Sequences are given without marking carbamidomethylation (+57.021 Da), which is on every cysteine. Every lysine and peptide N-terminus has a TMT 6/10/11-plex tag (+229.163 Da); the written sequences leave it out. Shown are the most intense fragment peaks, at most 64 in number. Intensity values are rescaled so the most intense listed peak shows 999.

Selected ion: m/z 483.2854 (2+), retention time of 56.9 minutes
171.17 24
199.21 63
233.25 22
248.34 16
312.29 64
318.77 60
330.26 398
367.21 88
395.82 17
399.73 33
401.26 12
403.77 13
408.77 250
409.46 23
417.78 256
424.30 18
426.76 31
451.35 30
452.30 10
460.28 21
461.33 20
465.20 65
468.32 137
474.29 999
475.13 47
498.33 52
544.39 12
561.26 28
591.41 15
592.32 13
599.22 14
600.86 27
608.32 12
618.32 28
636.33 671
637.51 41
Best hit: HTPAPTL
Assignment confidence: 0.99
Mods: only the fixed ones
Chemical formula: C41[13C]4H73N10[15N]O12
Cleavages seen: 5 of 6
Order taken from the database: P3-A4
Assignments: {"y2": 233.25, "y3": 330.26, "y5": 498.33, "b1": 367.21, "b2": 468.32, "b4": 636.33, "b6++": 417.78, "y3-H2O": 312.29, "b4-H2O": 618.32, "b6-H2O++": 408.77, "prec-H2O++": 474.29, "b4 isotope": 637.51}

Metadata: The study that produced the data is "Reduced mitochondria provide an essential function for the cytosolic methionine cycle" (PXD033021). Organism of origin: Paratrimastix pyriformis. Conditions of this sample: material: cells; tmt channels: differential centrifugation subcellular fractions (LOPIT). The proteins had been digested by trypsin. The mass spectrometer used was Orbitrap Fusion, with CID as the fragmentation method. Low-resolution MS/MS; allow 0.5 m/z on fragment masses.